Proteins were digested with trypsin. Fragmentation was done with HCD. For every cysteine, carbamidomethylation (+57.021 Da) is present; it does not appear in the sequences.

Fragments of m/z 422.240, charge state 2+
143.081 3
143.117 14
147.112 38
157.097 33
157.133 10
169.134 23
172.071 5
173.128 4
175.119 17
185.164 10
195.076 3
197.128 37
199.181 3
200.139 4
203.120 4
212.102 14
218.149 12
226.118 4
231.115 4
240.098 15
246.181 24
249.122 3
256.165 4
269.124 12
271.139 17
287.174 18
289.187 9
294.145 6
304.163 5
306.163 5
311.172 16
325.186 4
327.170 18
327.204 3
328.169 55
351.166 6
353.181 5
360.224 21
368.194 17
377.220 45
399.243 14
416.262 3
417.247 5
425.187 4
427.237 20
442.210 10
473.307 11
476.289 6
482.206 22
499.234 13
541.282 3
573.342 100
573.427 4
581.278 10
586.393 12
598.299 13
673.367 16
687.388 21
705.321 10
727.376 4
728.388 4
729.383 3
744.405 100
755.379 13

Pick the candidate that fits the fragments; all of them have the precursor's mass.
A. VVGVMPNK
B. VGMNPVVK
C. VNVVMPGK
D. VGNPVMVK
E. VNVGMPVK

D fits best. How many b and y ions match? 3 for A, 7 for B, 2 for C, 12 for D and 4 for E.

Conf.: confident
Fragment annotation: y1 +K 147.112; y2 +V 246.181; y3 +M 377.220; y4 +V 476.289; y5 +P 573.342; y5²⁺ 287.174; y6 +N 687.388; y7 +G 744.405; b2 +VG 157.097; b3 +N 271.139; b4 +P 368.194; b6 +VM 598.299; y7-NH3 727.376; b4-NH3 351.166; b6-NH3 581.278; int PV-CO 169.134; int GN 172.071; int PV 197.128; int VM-CO 203.120; int NP 212.102; int VM 231.115; int GNP 269.124; int NPV 311.172; int PVM 328.169; int PVMV 427.237; int NPVM 442.210